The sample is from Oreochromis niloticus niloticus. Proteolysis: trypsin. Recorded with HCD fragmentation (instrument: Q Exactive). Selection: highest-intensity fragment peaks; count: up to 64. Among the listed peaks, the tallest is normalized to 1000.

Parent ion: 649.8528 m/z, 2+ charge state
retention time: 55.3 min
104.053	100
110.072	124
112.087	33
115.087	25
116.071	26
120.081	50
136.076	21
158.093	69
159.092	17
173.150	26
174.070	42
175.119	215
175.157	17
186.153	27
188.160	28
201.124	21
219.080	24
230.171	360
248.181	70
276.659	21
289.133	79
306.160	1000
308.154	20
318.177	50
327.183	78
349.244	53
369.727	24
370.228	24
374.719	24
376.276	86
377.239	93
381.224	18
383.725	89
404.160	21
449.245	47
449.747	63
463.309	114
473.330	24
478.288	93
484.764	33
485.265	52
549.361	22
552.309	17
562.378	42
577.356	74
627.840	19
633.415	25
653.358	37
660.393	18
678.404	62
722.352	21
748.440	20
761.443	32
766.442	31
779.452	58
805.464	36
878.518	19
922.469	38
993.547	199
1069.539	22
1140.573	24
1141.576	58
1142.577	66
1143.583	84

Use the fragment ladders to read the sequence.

The precursor, m/z 649.8528 with charge state 2+, has neutral mass 1297.691 Da.

y series from the C-terminal end, starting value H2O + H+ (19.018):
y1 175.119: +156.101 = R
y2 306.160: +131.041 = M
y 722.352: +416.192 = a stretch that the mass alone does not identify
y 922.469: +200.117 = a gap that may be L/I + S, or T + V (this step gives no order)
Subtracting the last y ion from MH+: 376.23 = F with the terminal +229.16

Series: b; read from: N-terminus; start: a proton (1.007):
b1 377.239: +376.232 = F with the terminal +229.16
b2 478.288: +101.049 = T
b3 577.356: +99.068 = V
b4 678.404: +101.048 = T
b5 779.452: +101.048 = T
b6 878.518: +99.066 = V
b7 993.547: +115.029 = D
Last b ion to whole peptide (MH+, less water): 287.14 = a gap that may be M + R, or T + W (this step gives no order)

The peptide assignment is [TMT6plex]-FTVTTVDMR, for which the calculated mass is 1297.690 Da.

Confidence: 0.99
Identified fragments: {"Imm-M": 104.053, "Imm-R-NH3": 112.087, "Imm-F": 120.081, "y1-NH3": 158.093, "y1": 175.119, "internal TV": 201.124, "whole tag": 230.171, "y2-NH3": 289.133, "y2": 306.160, "a1": 349.244, "b1": 377.239, "y3-NH3": 404.160, "b2": 478.288, "a3": 549.361, "b3": 577.356, "b4-H2O": 660.393, "b4": 678.404, "y6": 722.352, "b5-H2O": 761.443, "b5": 779.452, "b6": 878.518, "y8": 922.469, "b7": 993.547}